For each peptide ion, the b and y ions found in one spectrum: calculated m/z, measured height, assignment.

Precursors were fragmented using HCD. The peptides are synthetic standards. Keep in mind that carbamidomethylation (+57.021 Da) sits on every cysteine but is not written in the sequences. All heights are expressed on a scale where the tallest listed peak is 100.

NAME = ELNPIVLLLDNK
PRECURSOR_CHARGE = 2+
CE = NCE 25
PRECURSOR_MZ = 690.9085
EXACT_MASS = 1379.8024
m/z	rel. int.	label
147.113	1.4	y1
243.134	15.9	b2
261.156	17.6	y2
357.177	21.8	b3
376.183	18.6	y3
489.267	16.7	y4
512.824	39.7	y9^2
569.845	33.6	y10^2
602.351	19.1	y5
666.382	3.5	b6
715.435	34.6	y6
779.466	2.6	b7
814.503	35.2	y7
892.550	3.0	b8
927.587	7.1	y8
1024.640	100.0	y9
1138.683	24.3	y10

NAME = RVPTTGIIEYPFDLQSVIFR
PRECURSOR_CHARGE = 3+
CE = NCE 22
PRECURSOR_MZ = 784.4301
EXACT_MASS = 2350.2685
m/z	rel. int.	label
175.119	3.6	y1
256.177	2.7	b2
322.187	11.0	y2
363.219	4.5	b7^2
419.761	14.3	b8^2
431.761	2.8	y7^2
435.271	13.2	y3
484.282	60.9	b9^2
534.340	5.5	y4
565.814	46.6	b10^2
611.335	100.0	y10^2
612.346	20.9	b6
614.340	9.0	b11^2
621.372	18.7	y5
687.874	3.3	b12^2
692.867	36.6	y11^2
725.430	22.4	b7
745.388	8.8	b13^2
749.430	17.2	y6
757.388	5.6	y12^2
801.930	10.7	b14^2
813.930	2.7	y13^2
838.515	15.9	b8
862.515	10.3	y7
865.959	9.7	b15^2
909.475	4.9	b16^2
959.009	4.0	b17^2
967.557	58.9	b9
977.541	12.3	y8
1015.552	5.9	b18^2
1124.610	11.7	y9
1130.620	48.5	b10
1221.663	76.1	y10
1384.726	8.8	y11
1513.769	3.2	y12

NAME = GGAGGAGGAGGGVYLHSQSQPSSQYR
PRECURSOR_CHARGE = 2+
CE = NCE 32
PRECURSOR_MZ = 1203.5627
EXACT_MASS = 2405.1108
m/z	rel. int.	label
175.119	15.7	y1
186.087	2.1	b3
243.109	2.5	b4
300.130	5.2	b5
338.182	9.2	y2
371.167	6.6	b6
428.189	2.5	b7
466.241	7.5	y3
485.210	5.0	b8
553.273	9.6	y4
556.247	5.4	b9
613.269	3.2	b10
620.297	1.8	b16^2
640.305	6.9	y5
670.290	3.0	b11
727.312	3.9	b12
737.358	100.0	y6
790.876	2.9	y13^2
826.380	12.5	b13
865.416	15.6	y7
868.921	1.1	y15^2
897.432	3.4	y16^2
925.943	14.8	y17^2
952.448	34.6	y8
961.461	7.8	y18^2
989.444	9.4	b14
989.972	9.3	y19^2
1018.483	19.0	y20^2
1054.001	8.7	y21^2
1080.507	22.4	y9
1082.512	8.4	y22^2
1102.528	11.5	b15
1111.023	13.1	y23^2
1146.541	8.7	y24^2
1167.539	66.0	y10
1239.587	29.3	b16
1304.598	62.2	y11
1326.619	9.0	b17
1417.682	23.9	y12
1454.677	8.5	b18
1541.709	4.4	b19
1580.745	23.6	y13
1669.768	17.8	b20
1679.814	2.4	y14
1736.835	4.6	y15
1793.857	4.7	y16
1850.878	10.6	y17
1921.915	2.9	y18
1978.937	2.0	y19

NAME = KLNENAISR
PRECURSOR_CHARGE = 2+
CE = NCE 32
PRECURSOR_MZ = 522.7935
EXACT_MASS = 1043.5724
m/z	rel. int.	label
175.119	16.5	y1
242.186	7.3	b2
262.151	7.8	y2
356.229	2.5	b3
375.235	5.6	y3
446.272	8.2	y4
560.315	19.7	y5
689.358	16.7	y6
803.401	100.0	y7
916.485	63.7	y8

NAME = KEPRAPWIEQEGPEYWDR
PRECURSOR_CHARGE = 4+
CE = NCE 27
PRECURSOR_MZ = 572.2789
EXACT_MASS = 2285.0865
m/z	rel. int.	label
175.119	25.4	y1
258.145	3.9	b2
290.146	17.8	y2
320.148	12.4	y4^2
369.870	2.3	b9^3
412.556	6.4	b10^3
433.196	97.8	y6^2
455.570	7.5	b11^3
461.706	17.2	y7^2
476.225	58.3	y3
489.780	45.1	b8^2
554.301	75.7	b9^2
618.330	84.4	b10^2
639.289	87.9	y4
682.852	35.4	b11^2
711.362	100.0	b12^2
768.331	32.0	y5
824.410	22.7	b14^2
865.384	47.2	y6
922.405	19.9	y7
978.552	10.3	b8
1051.448	4.5	y8
1107.595	8.3	b9

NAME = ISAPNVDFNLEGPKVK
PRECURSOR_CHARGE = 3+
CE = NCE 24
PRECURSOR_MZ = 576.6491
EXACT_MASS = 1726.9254
m/z	rel. int.	label
147.113	1.6	y1
201.123	16.8	b2
246.181	0.8	y2
264.679	1.0	y5^2
272.160	1.6	b3
385.742	0.4	y7^2
442.764	0.3	y8^2
471.329	1.8	y4
483.256	0.8	b5
516.298	2.4	y9^2
528.350	6.6	y5
573.811	2.8	y10^2
582.325	1.1	b6
623.346	2.0	y11^2
657.393	5.6	y6
680.367	5.2	y12^2
697.352	1.6	b7
728.893	100.0	y13^2
764.412	58.6	y14^2
770.477	2.1	y7
791.417	0.9	b15^2
807.928	76.9	y15^2
844.420	0.4	b8
884.520	1.8	y8
958.463	1.7	b9
1031.588	2.0	y9
1146.615	3.4	y10
1245.684	1.3	y11
1359.727	0.5	y12

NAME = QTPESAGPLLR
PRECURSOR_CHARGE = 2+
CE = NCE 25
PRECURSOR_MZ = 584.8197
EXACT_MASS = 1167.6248
m/z	rel. int.	label
175.119	6.9	y1
230.114	24.8	b2
288.203	1.9	y2
470.267	100.0	y9^2
498.340	5.4	y4
520.790	4.5	y10^2
555.361	16.0	y5
626.398	7.0	y6
713.430	14.5	y7
939.526	46.3	y9

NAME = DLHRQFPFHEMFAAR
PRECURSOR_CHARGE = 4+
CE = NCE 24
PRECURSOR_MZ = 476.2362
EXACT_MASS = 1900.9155
m/z	rel. int.	label
175.119	9.3	y1
229.118	3.5	b2
232.634	3.7	y4^2
246.156	6.6	y2
261.643	6.0	b4^2
317.193	26.2	y3
325.672	9.4	b5^2
366.177	3.3	b3
393.533	12.0	b9^3
399.206	21.3	b6^2
431.205	14.1	y7^2
436.548	56.1	b10^3
447.733	34.4	b7^2
464.262	52.2	y4
480.228	13.7	b11^3
504.740	3.3	y8^2
512.922	23.2	y12^3
521.267	15.8	b8^2
522.278	3.4	b4
552.930	3.2	b13^3
553.266	41.9	y9^2
558.609	100.0	y13^3
589.796	31.3	b9^2
595.302	42.8	y5
596.303	18.6	y14^3
626.800	7.2	y10^2
654.318	24.9	b10^2
719.838	6.6	b11^2
724.345	22.2	y6
797.405	2.9	b6
1041.526	7.5	b8

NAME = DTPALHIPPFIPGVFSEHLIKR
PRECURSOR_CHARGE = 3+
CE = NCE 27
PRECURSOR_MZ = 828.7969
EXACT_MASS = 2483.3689
m/z	rel. int.	label
175.119	10.4	y1
515.296	5.6	y8^2
601.832	6.2	b11^2
635.315	12.4	b6
641.867	54.9	y11^2
698.409	6.1	y12^2
748.399	33.5	b7
820.470	5.2	y14^2
868.996	100.0	y15^2
925.538	7.9	y16^2
994.067	8.0	y17^2
1029.584	13.0	y8
1089.573	14.1	b10
1202.657	14.0	b11
1282.727	32.6	y11

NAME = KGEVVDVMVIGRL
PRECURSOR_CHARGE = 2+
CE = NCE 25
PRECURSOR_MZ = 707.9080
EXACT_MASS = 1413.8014
m/z	rel. int.	label
132.102	25.3	y1
186.124	13.9	b2
288.203	6.6	y2
315.166	33.2	b3
345.224	41.8	y3
414.235	66.7	b4
458.309	30.4	y4
513.303	62.2	b5
557.377	34.3	y5
628.330	68.6	b6
642.361	56.0	b12^2
688.417	60.8	y6
727.398	38.7	b7
787.486	86.7	y7
858.439	14.7	b8
902.513	94.6	y8
957.507	19.4	b9
1001.581	100.0	y9
1070.591	19.7	b10
1100.650	29.0	y10
1229.692	13.0	y11
1286.714	57.9	y12

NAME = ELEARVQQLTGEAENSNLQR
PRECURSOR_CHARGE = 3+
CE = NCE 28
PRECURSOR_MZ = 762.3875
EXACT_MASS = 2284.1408
m/z	rel. int.	label
175.119	25.2	y1
243.134	16.3	b2
303.178	28.9	y2
372.177	6.5	b3
413.725	2.1	b7^2
416.262	11.0	y3
466.233	3.4	y8^2
477.754	40.5	b8^2
530.305	23.5	y4
530.755	3.1	y9^2
534.296	19.0	b9^2
559.265	2.2	y10^2
584.820	27.6	b10^2
599.315	11.2	b5
609.789	8.1	y11^2
613.330	8.2	b11^2
617.337	43.0	y5
677.852	19.3	b12^2
698.383	12.0	b6
713.370	10.3	b13^2
730.360	10.6	y13^2
731.379	89.9	y6
777.892	3.4	b14^2
826.442	40.8	b7
860.422	100.0	y7
921.974	2.8	y16^2
931.459	90.1	y8
954.500	51.3	b8
957.493	11.7	y17^2
991.993	6.8	b18^2
1022.014	33.4	y18^2
1060.502	26.4	y9
1067.584	47.2	b9
1117.523	90.5	y10
1168.632	23.1	b10
1218.571	58.3	y11
1225.654	9.7	b11
1331.655	8.1	y12
1354.696	12.7	b12
1425.733	7.5	b13